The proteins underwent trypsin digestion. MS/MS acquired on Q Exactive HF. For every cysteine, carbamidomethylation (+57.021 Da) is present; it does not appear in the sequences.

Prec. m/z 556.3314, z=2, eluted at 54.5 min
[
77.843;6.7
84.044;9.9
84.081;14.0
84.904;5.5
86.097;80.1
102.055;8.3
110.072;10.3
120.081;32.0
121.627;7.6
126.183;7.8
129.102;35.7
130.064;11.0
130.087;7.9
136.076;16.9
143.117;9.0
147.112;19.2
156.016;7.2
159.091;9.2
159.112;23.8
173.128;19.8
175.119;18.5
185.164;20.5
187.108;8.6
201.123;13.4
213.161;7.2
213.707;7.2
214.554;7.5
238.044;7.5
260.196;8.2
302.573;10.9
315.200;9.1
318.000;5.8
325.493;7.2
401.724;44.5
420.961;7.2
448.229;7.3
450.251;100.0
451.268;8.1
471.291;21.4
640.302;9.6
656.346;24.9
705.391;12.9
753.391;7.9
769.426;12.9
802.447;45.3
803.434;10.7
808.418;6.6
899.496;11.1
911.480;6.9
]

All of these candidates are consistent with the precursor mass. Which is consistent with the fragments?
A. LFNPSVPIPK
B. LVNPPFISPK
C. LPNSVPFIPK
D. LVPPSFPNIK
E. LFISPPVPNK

LVPPSFPNIK (D).

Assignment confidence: 0.98
Assignments: 450.251 [y8 2+], 86.097 [imm(L/I)], 802.447 [y7], 401.724 [y7 2+], 129.102 [y1-H2O], 120.081 [imm(F)], 471.291 [y4], 185.164 [a2], 147.112 [y1], 84.081 [imm(K-NH3)], 705.391 [y6], 899.496 [y8], 260.196 [y2], 130.087 [y1-NH3], 213.161 [b2]